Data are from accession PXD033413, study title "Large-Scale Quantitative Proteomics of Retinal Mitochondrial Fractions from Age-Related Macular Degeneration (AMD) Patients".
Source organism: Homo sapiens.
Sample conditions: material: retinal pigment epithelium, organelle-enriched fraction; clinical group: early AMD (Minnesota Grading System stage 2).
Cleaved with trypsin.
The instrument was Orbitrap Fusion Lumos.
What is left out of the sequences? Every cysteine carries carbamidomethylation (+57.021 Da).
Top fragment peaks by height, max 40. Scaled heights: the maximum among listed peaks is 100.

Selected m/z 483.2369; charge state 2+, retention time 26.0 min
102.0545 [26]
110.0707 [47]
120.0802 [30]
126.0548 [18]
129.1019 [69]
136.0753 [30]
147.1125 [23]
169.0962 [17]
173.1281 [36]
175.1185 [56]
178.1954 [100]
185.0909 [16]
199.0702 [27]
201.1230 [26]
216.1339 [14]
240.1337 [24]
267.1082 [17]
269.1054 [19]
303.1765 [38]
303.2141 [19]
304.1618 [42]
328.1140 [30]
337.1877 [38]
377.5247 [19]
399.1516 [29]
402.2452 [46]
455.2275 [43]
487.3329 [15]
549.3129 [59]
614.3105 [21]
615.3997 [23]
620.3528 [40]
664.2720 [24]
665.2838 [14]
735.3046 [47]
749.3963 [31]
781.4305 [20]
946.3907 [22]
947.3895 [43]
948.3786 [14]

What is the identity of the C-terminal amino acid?
It is arginine (R).

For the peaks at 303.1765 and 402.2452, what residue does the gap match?
Observed 99.0687, residue mass 99.0684, matched to valine (V).

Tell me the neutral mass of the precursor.
964.459 Da, from (m/z − 1.00728) × 2.

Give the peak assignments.
175.12: y1 +R, 303.18: y2 +Q, 402.25: y3 +V, 549.31: y4 +F, 620.35: y5 +A, 749.40: y6 +E, 199.07: b2-H2O, 328.11: b3-H2O, 399.15: b4-H2O, 102.05: a1, 120.08: imm. F

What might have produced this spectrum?
* ESEAFVQR	99%

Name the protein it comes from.
Mitochondrial import inner membrane translocase subunit Tim29 (TIMM29, Q9BSF4), residues 105 to 112.